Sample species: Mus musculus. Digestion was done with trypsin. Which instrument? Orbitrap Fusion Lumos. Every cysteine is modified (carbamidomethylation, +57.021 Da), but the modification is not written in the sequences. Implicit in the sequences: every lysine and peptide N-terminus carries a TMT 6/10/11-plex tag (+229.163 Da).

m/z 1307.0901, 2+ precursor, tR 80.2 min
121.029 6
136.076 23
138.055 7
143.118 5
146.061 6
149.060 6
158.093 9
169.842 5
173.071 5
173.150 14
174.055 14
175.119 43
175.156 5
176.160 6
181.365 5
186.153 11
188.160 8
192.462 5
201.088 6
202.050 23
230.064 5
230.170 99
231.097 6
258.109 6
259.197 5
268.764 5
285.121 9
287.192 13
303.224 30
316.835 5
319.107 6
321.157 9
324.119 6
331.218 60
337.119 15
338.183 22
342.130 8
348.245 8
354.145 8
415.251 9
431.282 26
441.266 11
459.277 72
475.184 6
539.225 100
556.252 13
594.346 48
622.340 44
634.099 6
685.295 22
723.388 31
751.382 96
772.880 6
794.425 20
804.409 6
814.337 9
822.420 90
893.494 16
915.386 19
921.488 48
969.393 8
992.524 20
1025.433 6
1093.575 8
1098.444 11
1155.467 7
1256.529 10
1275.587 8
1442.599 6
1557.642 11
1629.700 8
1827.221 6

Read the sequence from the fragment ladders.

The precursor appears at m/z 1307.0901 with charge 2+; its neutral mass is 2612.166 Da.

We read the y series from the C-terminus, starting from water plus a proton (19.018):
y1 175.119: +156.101 = R
y2 338.183: +163.064 = Y
y 556.252: +218.069 = a gap that could be A + M(+15.99), or M + S
y 685.295: +129.043 = E
y 814.337: +129.042 = E
y 915.386: +101.049 = T
From the final y ion to the whole peptide (MH+): 1697.79 = an unresolved gap

The b series goes from the N-terminus, and its starting value is a proton (1.007):
b1 331.218: +330.211 = T with the terminal +229.16
b2 459.277: +128.059 = Q
b3 622.340: +163.063 = Y
b4 751.382: +129.042 = E
b5 822.420: +71.038 = A
b6 921.488: +99.068 = V
b7 992.524: +71.036 = A
b8 1093.575: +101.051 = T

Given the precursor mass, the b ion at 1093.575 and the y ion at 915.386 break bonds that are 605.22 apart: an unresolved gap

The steps fix TQYEAVAT<gap 605.22>TEE<gap 218.069>YR, where a mass stands for residues that they leave open.

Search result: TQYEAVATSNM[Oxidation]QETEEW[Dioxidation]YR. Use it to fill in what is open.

Gap 605.22 -> SNM[Oxidation]QE (605.212)
Gap 218.069 -> W[Dioxidation] (218.069)
Whole peptide: calculated 2612.154 Da, measured 2612.166.

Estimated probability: 90%
Labelled peaks:
- 539.225: y_3-NH3
- 230.170: cleaved tag
- 751.382: b_4
- 822.420: b_5
- 459.277: b_2
- 331.218: b_1
- 921.488: b_6
- 594.346: a_3
- 622.340: b_3
- 175.119: y_1
- 723.388: a_4
- 303.224: a_1
- 431.282: a_2
- 136.076: imm. Y
- 685.295: y_4
- 338.183: y_2
- 992.524: b_7
- 794.425: a_5
- 915.386: y_6
- 893.494: a_6
- 556.252: y_3
- 1557.642: y_12-CH4SO
- 441.266: b_2-H2O
- 321.157: y_2-NH3
- 158.093: y_1-NH3
- 814.337: y_5
- 1093.575: b_8
- 1155.467: y_8-NH3
- 258.109: int(QE)
- 804.409: b_5-H2O
- 231.097: int(ET)
- 201.088: int(EA)